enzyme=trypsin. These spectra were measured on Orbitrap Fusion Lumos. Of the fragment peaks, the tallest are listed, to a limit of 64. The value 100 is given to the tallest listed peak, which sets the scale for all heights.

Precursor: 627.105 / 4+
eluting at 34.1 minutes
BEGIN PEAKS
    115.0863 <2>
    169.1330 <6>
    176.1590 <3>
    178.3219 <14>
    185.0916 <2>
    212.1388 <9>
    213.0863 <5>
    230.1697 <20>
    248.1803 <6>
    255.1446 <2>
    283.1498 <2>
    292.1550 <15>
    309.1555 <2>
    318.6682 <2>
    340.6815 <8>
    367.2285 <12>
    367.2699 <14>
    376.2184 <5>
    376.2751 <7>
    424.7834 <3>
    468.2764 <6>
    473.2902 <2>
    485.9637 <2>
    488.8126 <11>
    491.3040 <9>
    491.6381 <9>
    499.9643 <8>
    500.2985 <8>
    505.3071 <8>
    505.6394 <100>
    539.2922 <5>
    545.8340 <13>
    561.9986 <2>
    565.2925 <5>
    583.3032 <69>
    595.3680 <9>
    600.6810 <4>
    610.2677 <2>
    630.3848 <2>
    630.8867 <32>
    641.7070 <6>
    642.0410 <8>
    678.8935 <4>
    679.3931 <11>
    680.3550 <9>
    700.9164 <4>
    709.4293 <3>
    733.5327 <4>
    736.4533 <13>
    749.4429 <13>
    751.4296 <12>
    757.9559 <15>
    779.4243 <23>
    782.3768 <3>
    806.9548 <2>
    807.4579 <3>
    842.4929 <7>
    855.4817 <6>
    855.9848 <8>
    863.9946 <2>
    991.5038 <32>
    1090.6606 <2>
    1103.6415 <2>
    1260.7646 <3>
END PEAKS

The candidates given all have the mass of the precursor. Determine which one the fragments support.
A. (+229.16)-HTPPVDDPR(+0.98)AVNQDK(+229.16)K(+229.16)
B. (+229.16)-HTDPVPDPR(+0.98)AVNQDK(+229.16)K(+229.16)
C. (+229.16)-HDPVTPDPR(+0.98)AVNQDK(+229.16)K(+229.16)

(+229.16)-HTDPVPDPR(+0.98)AVNQDK(+229.16)K(+229.16), listed as B.

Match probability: 90%
Fragment annotation: int DP-CO (185.0916) | int DP (213.0863) | intact tag (230.1697) | int PR(+0.98) (255.1446) | b3-H2O(2+) (283.1498) | b3(2+) (292.1550) | b4(2+) (340.6815) | b1 (367.2285) | y2(2+) (367.2699) | y1 (376.2751) | y3(2+) (424.7834) | b2 (468.2764) | y8(3+) (473.2902) | y4(2+) (488.8126) | y9(3+) (505.6394) | int PR(+0.98)AVN (539.2922) | y5(2+) (545.8340) | b3-H2O (565.2925) | b3 (583.3032) | y6(2+) (595.3680) | y7(2+) (630.8867) | y13(3+) (641.7070) | y13(3+) 13C (642.0410) | b4 (680.3550) | y8-NH3(2+) (700.9164) | y8(2+) (709.4293) | y2 (733.5327) | y9-NH3(2+) (749.4429) | a5 (751.4296) | y9(2+) (757.9559) | b5 (779.4243) | y10-NH3(2+) (806.9548) | y10-NH3(2+) 13C (807.4579) | y11-NH3(2+) (855.4817) | y11-NH3(2+) 13C (855.9848) | y11(2+) (863.9946) | b7 (991.5038) | y5 (1090.6606) | y7 (1260.7646)